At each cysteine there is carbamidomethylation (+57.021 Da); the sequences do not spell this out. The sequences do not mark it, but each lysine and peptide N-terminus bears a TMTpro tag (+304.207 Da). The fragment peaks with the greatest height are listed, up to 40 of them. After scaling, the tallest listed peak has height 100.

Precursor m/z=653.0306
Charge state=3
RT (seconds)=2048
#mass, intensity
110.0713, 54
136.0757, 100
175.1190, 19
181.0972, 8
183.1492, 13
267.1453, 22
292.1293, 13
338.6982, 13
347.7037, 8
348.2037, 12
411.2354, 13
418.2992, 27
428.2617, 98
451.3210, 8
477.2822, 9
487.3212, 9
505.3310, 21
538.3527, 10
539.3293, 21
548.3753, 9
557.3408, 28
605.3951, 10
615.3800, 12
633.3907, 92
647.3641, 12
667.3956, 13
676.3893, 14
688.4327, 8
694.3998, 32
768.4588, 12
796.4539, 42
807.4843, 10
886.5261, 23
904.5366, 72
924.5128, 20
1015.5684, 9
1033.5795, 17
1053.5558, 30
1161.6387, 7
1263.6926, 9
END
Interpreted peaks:
Imm-H: 110.0713
Imm-Y: 136.0757
y1: 175.1190
int(IH(+15.99)): 267.1453
int(QY): 292.1293
y6++: 347.7037
y4-NH3: 411.2354
b1: 418.2992
y4: 428.2617
int(PIH(+15.99)L): 477.2822
b2-H2O: 487.3212
b2: 505.3310
a3: 605.3951
b3-H2O: 615.3800
b3: 633.3907
parent-NH3+++: 647.3641
y6: 694.3998
a4: 768.4588
b4: 796.4539
y7: 807.4843
y8: 904.5366
b5: 924.5128
y9-H2O: 1015.5684
y9: 1033.5795
b6: 1053.5558
y10: 1161.6387
b8: 1263.6926
Putative peptide: LSQYQEPIH(+15.99)LPGVR, 0.25 / LSQYQEPIHLP(+15.99)GVR, 0.20
Too few site-determining ions to place the modification firmly.
Measured neutral mass: 1956.070 Da

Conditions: The sample was prepared from Mus musculus. Recorded for this sample: extract: streptavidin-enriched biotinylated proteins; fraction: fraction 5. Peptides were generated by digestion with trypsin. Ions fragmented via HCD.